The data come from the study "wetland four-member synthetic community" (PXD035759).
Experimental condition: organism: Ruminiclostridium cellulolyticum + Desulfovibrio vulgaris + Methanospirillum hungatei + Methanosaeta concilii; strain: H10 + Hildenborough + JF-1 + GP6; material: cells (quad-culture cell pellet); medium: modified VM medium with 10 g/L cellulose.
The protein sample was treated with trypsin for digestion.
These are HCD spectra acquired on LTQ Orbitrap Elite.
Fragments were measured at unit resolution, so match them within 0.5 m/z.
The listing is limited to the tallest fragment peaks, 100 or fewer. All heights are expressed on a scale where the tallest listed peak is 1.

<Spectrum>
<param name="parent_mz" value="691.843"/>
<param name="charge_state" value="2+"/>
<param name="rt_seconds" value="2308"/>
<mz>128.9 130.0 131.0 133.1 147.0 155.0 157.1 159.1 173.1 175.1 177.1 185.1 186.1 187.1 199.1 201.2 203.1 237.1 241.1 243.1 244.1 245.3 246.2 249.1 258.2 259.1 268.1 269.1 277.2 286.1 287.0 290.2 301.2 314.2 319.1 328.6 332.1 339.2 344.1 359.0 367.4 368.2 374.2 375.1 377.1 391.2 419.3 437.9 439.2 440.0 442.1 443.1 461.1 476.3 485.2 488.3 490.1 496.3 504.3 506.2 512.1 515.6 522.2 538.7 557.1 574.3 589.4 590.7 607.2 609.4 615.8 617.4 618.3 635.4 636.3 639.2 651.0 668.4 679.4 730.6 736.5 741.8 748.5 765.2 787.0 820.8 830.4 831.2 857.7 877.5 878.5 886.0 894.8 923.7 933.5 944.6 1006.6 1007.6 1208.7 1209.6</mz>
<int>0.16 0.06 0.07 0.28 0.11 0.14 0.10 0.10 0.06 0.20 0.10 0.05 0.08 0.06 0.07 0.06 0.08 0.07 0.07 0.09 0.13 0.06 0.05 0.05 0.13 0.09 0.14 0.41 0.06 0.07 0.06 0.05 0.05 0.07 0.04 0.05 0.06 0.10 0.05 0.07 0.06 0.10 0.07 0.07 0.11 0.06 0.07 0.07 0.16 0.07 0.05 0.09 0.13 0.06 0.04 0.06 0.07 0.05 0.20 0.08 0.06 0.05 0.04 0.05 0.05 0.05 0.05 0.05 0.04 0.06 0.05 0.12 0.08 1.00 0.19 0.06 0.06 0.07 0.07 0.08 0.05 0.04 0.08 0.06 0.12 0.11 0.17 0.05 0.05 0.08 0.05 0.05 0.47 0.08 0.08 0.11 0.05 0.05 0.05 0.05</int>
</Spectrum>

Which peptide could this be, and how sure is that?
{"SSSDEEIPVAVHI": "very high"}

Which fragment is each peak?
147.0,a2
157.1,b2-H2O
175.1,b2
244.1,b3-H2O
269.1,y2
359.0,b4-H2O
368.2,y3
377.1,b4
439.2,y4
506.2,b5
617.4,y6-H2O or b12-H2O²⁺
635.4,y6
636.3,y6 iso1
748.5,y7
877.5,y8
878.5,y8 iso1
1006.6,y9
1208.7,y11
1209.6,y11 iso1

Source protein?
Peptidase S8 and S53 subtilisin kexin sedolisin (Ccel_3196, B8I0G0, Ruminiclostridium cellulolyticum), residues 104 to 116.

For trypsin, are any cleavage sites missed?
None.

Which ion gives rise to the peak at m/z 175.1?
m/z 175.1 represents b2, namely the first 2 residues (SS), charge 1+.